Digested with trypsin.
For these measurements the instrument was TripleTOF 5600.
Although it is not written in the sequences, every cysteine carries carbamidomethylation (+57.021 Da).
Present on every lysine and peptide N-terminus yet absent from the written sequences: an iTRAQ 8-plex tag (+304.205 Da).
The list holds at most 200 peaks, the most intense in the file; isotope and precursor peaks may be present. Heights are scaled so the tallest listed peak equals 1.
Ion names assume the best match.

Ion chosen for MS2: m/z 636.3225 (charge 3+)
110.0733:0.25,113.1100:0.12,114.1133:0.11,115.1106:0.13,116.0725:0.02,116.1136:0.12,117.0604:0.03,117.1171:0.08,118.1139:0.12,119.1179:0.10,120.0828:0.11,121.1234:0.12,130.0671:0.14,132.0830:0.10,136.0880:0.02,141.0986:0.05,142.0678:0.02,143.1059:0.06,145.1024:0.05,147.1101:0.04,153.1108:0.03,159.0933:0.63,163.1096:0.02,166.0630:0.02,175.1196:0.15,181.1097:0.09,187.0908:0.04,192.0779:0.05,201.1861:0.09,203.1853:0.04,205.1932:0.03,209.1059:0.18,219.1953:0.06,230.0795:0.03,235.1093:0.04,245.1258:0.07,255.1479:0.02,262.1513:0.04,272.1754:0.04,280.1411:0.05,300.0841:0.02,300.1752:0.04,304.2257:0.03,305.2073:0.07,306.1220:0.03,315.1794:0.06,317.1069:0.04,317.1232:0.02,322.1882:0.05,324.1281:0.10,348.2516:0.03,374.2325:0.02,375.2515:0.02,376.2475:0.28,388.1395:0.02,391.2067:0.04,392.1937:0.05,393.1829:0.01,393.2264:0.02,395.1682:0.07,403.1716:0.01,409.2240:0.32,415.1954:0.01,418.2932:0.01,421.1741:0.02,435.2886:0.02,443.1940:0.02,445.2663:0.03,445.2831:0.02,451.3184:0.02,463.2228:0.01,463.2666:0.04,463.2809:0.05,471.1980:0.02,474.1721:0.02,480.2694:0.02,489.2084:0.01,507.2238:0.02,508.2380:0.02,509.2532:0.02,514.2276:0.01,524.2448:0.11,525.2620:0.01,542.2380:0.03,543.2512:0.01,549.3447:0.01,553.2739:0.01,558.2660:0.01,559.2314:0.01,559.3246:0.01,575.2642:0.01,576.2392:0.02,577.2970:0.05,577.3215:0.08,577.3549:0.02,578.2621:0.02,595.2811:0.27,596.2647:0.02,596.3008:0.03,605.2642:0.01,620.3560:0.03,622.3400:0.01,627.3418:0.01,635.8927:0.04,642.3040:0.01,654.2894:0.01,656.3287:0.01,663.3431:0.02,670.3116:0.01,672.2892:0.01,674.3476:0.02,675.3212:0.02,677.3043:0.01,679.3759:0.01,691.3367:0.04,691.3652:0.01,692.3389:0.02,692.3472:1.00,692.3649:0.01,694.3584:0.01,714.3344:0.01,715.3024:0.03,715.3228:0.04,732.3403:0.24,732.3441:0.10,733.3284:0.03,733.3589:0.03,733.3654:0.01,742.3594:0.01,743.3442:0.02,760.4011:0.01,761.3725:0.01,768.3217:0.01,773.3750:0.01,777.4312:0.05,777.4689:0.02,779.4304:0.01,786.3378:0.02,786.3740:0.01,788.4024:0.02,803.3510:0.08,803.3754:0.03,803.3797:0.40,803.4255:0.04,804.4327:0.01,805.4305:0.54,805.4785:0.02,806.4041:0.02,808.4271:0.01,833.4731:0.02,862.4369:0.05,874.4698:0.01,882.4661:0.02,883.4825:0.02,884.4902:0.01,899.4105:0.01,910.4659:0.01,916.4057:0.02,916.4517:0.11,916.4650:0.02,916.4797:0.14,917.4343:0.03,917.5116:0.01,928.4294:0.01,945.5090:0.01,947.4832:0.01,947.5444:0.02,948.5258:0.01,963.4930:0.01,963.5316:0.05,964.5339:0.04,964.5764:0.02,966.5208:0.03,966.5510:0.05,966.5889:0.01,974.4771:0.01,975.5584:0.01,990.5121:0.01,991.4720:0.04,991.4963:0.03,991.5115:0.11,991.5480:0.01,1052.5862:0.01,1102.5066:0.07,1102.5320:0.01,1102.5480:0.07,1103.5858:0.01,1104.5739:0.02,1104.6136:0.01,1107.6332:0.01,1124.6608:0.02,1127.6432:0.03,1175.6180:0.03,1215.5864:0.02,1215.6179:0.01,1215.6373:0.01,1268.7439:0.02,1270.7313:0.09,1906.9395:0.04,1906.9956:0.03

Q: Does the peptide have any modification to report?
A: No, none.

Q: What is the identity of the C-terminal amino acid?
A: Arginine (R)

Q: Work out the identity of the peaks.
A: 175.1196 y1+; 262.1513 y2+; 409.2240 y3+; 524.2448 y4+; 595.2811 y5+; 732.3441 y6+; 803.3797 y7+; 916.4517 y8+; 1102.5480 y9+; 1215.6179 y10+; 376.2475 b1+; 463.2809 b2+; 577.3215 b3+; 692.3472 b4+; 805.4305 b5+; 991.5115 b6+; 1104.6136 b7+; 1175.6180 b8+; 692.3649 b10++; 245.1258 y2-NH3+; 391.2067 y3-H2O+; 392.1937 y3-NH3+; 507.2238 y4-NH3+; 578.2621 y5-NH3+; 714.3344 y6-H2O+; 715.3228 y6-NH3+; 786.3378 y7-NH3+; 393.1829 y7-H2O++; 543.2512 y9-NH3++; 445.2663 b2-H2O+; 674.3476 b4-H2O+; 675.3212 b4-NH3+; 788.4024 b5-NH3+; 974.4771 b6-NH3+; 348.2516 a1+; 435.2886 a2+; 235.1093 int FS; 280.1411 int AHA; 317.1069 int SND; 322.1882 int LAH; 324.1281 int HAD; 393.2264 int LAHA; 395.1682 int AHAD; 415.1954 int DLW; 471.1980 int HADF; 110.0733 imm H; 159.0933 imm W; 113.1100 tag reporter; 114.1133 tag reporter; 115.1106 tag reporter; 116.1136 tag reporter; 117.1171 tag reporter; 118.1139 tag reporter; 119.1179 tag reporter

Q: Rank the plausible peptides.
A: ASNDLWLAHADFSR
Posterior probability: 0.99

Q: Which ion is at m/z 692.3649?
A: Identity of m/z 692.3649: b10++ - the first 10 residues (ASNDLWLAHA), charge 2+.